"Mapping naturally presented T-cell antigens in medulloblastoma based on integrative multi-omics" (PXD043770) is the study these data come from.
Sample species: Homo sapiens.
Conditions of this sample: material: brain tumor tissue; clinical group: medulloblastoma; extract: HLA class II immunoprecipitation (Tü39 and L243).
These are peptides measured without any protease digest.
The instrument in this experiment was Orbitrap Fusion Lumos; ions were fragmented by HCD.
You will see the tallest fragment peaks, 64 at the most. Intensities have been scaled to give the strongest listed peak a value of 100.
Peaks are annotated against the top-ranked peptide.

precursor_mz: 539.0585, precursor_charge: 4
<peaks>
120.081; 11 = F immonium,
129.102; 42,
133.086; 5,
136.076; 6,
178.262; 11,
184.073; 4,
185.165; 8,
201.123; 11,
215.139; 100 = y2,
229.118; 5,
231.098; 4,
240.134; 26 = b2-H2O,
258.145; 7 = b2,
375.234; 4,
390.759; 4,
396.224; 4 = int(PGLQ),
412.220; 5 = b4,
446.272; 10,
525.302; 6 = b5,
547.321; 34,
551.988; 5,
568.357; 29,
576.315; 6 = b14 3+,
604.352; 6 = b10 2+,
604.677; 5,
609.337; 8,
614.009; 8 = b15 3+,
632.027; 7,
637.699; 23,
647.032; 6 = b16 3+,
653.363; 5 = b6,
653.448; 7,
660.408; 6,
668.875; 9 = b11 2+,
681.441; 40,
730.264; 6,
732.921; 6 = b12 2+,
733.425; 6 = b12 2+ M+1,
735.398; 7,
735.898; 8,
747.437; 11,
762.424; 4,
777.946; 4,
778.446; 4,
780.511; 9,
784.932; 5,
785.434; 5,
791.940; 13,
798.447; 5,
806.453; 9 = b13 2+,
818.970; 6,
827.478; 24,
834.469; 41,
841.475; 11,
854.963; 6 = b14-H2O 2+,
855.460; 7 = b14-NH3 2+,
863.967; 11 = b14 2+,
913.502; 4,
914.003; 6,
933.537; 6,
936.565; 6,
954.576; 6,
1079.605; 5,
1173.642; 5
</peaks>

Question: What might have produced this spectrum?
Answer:
- KEPGLQIWRVEKFDLVPV: 0.99
Likely interfering peptide: RLIGQIVSSITASLR (3+, m/z 538.66): y3 375.234, y4 446.272, y5 547.321, b5 568.357, y6 660.408, b6 681.441, y7 747.437, b7 780.511, y8 834.469, y9 933.537, b9 954.576